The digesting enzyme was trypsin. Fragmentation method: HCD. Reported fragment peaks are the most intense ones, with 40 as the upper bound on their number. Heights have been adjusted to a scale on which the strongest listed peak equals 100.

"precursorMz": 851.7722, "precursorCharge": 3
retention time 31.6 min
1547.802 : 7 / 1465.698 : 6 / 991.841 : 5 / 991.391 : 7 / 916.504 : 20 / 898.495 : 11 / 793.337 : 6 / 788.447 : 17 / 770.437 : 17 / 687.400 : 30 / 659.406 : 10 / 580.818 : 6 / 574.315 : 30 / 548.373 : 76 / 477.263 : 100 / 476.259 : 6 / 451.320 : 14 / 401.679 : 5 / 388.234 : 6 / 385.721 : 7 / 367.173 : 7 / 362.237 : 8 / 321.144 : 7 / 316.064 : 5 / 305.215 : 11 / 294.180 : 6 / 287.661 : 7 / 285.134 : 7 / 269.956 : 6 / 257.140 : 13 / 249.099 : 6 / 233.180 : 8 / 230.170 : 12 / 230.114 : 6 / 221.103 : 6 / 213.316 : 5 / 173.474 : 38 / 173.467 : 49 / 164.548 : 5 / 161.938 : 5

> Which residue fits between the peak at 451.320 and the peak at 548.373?
The separation is 97.053, consistent with proline (P) at residue mass 97.053.

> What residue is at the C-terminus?
Lysine, i.e. K.

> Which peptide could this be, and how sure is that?
[iTRAQ8plex]-GDPITQHFGFGNDEWPK[iTRAQ8plex]
Match probability: 99%
Other contenders: none close

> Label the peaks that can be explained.
230.114 (internal-TQ), 257.140 (internal-HF-CO), 285.134 (internal-HF), 305.215 (whole tag), 362.237 (b1), 367.173 (internal-TQH), 451.320 (y1), 477.263 (b2), 548.373 (y2), 574.315 (b3), 659.406 (a4), 687.400 (b4), 770.437 (b5-H2O), 788.447 (b5), 898.495 (b6-H2O), 916.504 (b6)

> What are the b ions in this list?
b1, b2, b3, b4, b5 and b6.

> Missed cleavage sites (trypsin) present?
No site was missed.

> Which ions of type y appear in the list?
y1 and y2.

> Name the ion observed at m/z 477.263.
m/z: 477.263 | Ion: b2 | Description: the first 2 residues (GD), charge 1+